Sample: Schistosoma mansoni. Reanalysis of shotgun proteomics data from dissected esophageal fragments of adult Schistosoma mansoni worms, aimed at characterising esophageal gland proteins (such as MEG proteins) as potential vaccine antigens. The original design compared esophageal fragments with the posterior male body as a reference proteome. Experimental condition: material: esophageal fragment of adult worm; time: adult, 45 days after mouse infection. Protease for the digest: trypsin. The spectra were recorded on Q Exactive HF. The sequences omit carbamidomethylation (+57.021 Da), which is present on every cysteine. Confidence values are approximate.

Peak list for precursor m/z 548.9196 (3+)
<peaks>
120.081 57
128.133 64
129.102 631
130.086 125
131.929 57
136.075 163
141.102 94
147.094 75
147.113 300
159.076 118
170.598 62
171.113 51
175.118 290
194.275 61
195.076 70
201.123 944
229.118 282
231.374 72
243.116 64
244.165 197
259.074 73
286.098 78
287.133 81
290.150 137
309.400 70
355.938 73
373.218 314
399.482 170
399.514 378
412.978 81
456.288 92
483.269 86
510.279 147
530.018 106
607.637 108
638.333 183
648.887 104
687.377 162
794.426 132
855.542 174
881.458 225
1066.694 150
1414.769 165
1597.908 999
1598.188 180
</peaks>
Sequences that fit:
  DLVEM[Oxidation]CSGVQHPTR (99%)
Monoisotopic mass: 1643.7396 Da
Precursor mass error: -1.6 ppm
Cleavages seen: 7 of 13
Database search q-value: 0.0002
From protein: Vacuolar protein sorting-associated protein 35 (A0A3Q0KT62)
Protein positions: 127-140
Species: Schistosoma mansoni
Neutral mass: 1643.737 Da
Assignments:
175.118	y1
201.123	a2
229.118	b2
373.218	y3
510.279	y4
638.333	y5
794.426	y7
881.458	y8